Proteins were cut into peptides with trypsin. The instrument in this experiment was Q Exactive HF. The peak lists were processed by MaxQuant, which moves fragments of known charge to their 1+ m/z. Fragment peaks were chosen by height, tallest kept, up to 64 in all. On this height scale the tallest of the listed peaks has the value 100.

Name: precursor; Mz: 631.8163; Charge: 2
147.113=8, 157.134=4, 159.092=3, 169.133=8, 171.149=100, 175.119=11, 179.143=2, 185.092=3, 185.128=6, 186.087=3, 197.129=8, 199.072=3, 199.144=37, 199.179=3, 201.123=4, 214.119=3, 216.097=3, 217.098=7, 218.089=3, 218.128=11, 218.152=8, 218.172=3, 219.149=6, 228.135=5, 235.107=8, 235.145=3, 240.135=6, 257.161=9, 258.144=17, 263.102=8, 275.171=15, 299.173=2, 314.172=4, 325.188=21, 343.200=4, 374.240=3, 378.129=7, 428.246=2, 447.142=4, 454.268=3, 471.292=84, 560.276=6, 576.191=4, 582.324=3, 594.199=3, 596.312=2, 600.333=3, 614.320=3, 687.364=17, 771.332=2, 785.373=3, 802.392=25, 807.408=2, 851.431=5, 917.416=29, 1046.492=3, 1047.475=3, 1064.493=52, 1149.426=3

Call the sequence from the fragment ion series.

A precursor at m/z 631.8163 with charge 2+ means a neutral mass of 1261.618 Da.

The y-ion series, read from the C-terminus, with a start of 19.018 (water plus a proton):
y1 147.113: +128.095 = K
y2 275.171: +128.058 = Q
y3 374.240: +99.069 = V
y4 471.292: +97.052 = P
y5 600.333: +129.041 = E
y6 687.364: +87.031 = S
y7 802.392: +115.028 = D
y8 917.416: +115.024 = D
y9 1064.493: +147.077 = F
End of the y ladder to MH+: 198.13 = perhaps V + V

What the steps support is <198.13>FDDSEPVQK; they leave the rest open.

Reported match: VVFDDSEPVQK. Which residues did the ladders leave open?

- VV: calculated 198.137, observed 198.13
The peptide's calculated mass is 1261.619 Da.

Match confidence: near certain
Peak identities:
m/z 147.113: y1
m/z 169.133: internal PV-CO
m/z 171.149: a2
m/z 197.129: internal PV
m/z 199.144: b2
m/z 228.135: internal VQ
m/z 235.107: internal FD-CO
m/z 257.161: y2-H2O
m/z 258.144: y2-NH3
m/z 263.102: internal FD
m/z 275.171: y2
m/z 325.188: internal PVQ
m/z 374.240: y3
m/z 378.129: internal FDD
m/z 454.268: y4-NH3
m/z 471.292: y4
m/z 582.324: y5-H2O
m/z 600.333: y5
m/z 687.364: y6
m/z 785.373: y7-NH3
m/z 802.392: y7
m/z 917.416: y8
m/z 1064.493: y9